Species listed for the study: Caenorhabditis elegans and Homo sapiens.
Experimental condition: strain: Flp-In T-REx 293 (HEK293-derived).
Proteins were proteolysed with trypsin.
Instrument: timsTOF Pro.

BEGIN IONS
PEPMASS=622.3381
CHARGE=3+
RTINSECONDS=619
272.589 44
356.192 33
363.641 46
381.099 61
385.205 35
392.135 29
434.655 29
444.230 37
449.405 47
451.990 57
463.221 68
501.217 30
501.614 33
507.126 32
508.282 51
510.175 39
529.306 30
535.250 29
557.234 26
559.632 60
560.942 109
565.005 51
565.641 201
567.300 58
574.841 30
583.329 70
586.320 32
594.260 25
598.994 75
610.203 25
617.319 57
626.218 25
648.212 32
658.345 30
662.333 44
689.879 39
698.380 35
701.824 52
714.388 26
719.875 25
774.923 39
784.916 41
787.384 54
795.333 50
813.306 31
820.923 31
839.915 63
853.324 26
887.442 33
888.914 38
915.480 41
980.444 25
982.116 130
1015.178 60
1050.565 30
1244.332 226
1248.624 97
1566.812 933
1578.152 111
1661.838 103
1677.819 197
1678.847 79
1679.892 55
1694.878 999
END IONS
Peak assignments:
ion	m/z
y4	529.306
y5	658.345
y6	787.384
y7	915.480
y11(2+)	689.879
y13	1566.812
y14	1694.878
b7	714.388
y9-H2O(2+)	567.300
y10-NH3	1248.624
y13-H2O(2+)	774.923
y14-NH3	1677.819
Proposed peptides:
  AVQSTINHVKEERPEK	99%
Mods: none; Chemical formula: C79H133N25O27; Theoretical neutral mass: 1863.9803 Da; Precursor error: +6.5 ppm; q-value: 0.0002; From protein: E3 SUMO-protein ligase NSE2 (NSMCE2, Q96MF7); Stretches of unproven order: A1-V2, S4-T5, I6-N7, H8-V9, R13-K16